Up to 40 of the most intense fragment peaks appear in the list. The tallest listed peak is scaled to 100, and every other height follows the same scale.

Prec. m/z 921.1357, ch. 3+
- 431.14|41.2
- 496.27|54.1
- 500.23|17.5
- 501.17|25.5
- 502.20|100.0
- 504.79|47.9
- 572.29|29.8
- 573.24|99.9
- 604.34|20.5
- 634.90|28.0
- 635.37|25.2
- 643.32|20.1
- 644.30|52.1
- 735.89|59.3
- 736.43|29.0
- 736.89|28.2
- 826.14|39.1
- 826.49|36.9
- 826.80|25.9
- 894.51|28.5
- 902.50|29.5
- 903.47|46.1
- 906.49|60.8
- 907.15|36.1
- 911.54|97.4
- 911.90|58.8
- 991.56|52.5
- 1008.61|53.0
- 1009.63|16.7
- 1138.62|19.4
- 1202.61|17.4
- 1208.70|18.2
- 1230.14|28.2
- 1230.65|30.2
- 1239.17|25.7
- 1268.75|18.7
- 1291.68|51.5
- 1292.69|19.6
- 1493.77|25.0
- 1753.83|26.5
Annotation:
y8+ 911.54
y9+ 1008.61
y9++ 504.79
y11+ 1268.75
y11++ 634.90
y13++ 735.89
y23+++ 826.14
b13+ 1291.68
b15+ 1493.77
b17+ 1753.83
y8-NH3+ 894.51
y9-NH3+ 991.56
y9+ isotope 1009.63
b13+ isotope 1292.69
First choice: LATPSPSPRPSAEAMPYPPMPARSPR, probability 60%

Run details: Sample from Acidithiobacillus caldus. The sample: material: planktonic cells. Digestion enzyme: trypsin. The measurements were made on LTQ Orbitrap Elite. Fragments were measured at unit resolution, so match them within 0.5 m/z.